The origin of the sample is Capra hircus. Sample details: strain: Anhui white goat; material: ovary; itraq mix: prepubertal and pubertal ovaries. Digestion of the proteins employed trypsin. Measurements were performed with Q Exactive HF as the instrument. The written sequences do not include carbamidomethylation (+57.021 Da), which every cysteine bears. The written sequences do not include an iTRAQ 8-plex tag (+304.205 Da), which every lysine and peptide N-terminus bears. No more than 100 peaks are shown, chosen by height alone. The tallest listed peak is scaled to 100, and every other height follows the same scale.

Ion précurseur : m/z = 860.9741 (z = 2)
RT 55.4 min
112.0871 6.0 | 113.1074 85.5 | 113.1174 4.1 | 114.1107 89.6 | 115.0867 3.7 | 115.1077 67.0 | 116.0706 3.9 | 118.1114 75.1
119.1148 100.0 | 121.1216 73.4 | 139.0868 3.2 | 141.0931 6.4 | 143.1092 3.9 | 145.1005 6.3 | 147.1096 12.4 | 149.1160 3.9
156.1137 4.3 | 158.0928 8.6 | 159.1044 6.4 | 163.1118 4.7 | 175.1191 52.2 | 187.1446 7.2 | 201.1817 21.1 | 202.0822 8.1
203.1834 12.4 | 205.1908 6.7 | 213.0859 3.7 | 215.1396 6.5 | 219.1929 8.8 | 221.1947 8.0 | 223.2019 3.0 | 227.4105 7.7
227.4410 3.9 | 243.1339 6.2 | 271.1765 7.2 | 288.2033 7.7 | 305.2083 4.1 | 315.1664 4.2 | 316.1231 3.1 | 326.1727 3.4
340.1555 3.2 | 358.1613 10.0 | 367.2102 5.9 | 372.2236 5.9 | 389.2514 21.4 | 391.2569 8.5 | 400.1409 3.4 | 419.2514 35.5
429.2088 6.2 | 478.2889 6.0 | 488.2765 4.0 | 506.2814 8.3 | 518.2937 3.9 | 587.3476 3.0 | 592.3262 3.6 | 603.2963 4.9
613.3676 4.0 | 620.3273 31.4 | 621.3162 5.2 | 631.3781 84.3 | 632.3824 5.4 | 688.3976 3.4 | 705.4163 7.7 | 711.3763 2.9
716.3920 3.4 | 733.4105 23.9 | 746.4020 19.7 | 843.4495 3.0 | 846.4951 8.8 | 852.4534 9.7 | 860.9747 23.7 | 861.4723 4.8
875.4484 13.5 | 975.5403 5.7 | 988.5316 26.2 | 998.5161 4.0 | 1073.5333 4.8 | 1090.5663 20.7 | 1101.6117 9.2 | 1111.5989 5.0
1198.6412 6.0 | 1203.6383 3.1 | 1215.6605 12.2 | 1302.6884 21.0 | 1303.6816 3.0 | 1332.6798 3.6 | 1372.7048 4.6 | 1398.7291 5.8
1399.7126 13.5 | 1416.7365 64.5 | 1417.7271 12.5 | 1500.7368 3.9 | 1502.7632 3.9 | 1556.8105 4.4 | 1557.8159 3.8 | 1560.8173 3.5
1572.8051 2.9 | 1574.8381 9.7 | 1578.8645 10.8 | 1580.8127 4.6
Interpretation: NSNILEDLETLR (prob. 0.99)
PTMs: only the fixed ones
Formula: C66[13C]7H125N20[15N]O26
Calculated monoisotopic mass: 1719.9310 Da
Error: +1.5 ppm
Bonds covered: 11 of 11
Order taken from the database: none
Ions assigned:
- 112.0871: R-NH3 immonium
- 113.1074: tag reporter
- 113.1174: tag reporter
- 114.1107: tag reporter
- 115.1077: tag reporter
- 118.1114: tag reporter
- 119.1148: tag reporter
- 121.1216: tag reporter
- 158.0928: y1-NH3
- 175.1191: y1
- 187.1446: internal-TL-CO
- 202.0822: internal-SN
- 215.1396: internal-TL
- 243.1339: internal-LE
- 271.1765: y2-NH3
- 288.2033: y2
- 315.1664: internal-SNI
- 358.1613: internal-LED
- 372.2236: y3-NH3
- 389.2514: y3
- 391.2569: a1
- 419.2514: b1
- 478.2889: a2
- 488.2765: b2-H2O
- 506.2814: b2
- 518.2937: y4
- 592.3262: a3
- 603.2963: b3-NH3
- 613.3676: y5-H2O
- 620.3273: b3
- 631.3781: y5
- 632.3824: y5 13C
- 705.4163: a4
- 716.3920: b4-NH3
- 733.4105: b4
- 746.4020: y6
- 846.4951: b5
- 852.4534: precursor-NH3²⁺
- 860.9747: precursor²⁺
- 861.4723: precursor²⁺ 13C
- 875.4484: y7
- 975.5403: b6
- 988.5316: y8
- 1073.5333: b7-NH3
- 1090.5663: b7
- 1101.6117: y9
- 1198.6412: y10-NH3
- 1203.6383: b8
- 1215.6605: y10
- 1302.6884: y11
- 1303.6816: y11 13C
- 1332.6798: b9
- 1416.7365: b10-NH3